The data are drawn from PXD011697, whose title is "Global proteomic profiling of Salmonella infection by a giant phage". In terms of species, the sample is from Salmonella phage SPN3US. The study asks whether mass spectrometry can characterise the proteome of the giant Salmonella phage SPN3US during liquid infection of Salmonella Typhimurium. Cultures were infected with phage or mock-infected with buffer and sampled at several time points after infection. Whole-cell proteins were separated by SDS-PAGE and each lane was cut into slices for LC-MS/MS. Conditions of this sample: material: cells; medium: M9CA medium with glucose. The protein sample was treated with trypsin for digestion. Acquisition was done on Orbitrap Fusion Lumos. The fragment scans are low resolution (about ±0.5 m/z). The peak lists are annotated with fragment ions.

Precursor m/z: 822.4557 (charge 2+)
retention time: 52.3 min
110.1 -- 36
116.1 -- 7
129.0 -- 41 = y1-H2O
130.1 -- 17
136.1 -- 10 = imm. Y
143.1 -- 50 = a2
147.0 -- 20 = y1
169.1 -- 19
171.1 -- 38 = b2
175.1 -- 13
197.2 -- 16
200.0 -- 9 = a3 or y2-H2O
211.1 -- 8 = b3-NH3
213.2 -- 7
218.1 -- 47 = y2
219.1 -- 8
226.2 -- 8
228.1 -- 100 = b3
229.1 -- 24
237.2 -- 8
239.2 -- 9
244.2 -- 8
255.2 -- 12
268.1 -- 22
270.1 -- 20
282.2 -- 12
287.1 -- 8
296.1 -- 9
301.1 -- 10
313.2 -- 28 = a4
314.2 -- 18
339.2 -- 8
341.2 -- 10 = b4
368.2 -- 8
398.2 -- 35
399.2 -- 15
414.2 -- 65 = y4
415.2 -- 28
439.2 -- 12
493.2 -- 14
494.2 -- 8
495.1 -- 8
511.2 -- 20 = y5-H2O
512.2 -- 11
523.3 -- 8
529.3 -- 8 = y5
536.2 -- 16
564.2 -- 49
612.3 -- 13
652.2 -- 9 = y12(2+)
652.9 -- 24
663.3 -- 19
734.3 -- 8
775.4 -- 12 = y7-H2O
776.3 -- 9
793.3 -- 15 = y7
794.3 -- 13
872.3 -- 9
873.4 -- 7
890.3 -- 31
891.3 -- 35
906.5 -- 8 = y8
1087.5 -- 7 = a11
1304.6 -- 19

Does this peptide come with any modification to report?
No modification to report.

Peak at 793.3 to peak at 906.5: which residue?
Subtraction gives 113.2, which matches the residue mass of leucine or isoleucine (L/I) (113.1).

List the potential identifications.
{"AVGLPGDKITYDPVAK": "99%"}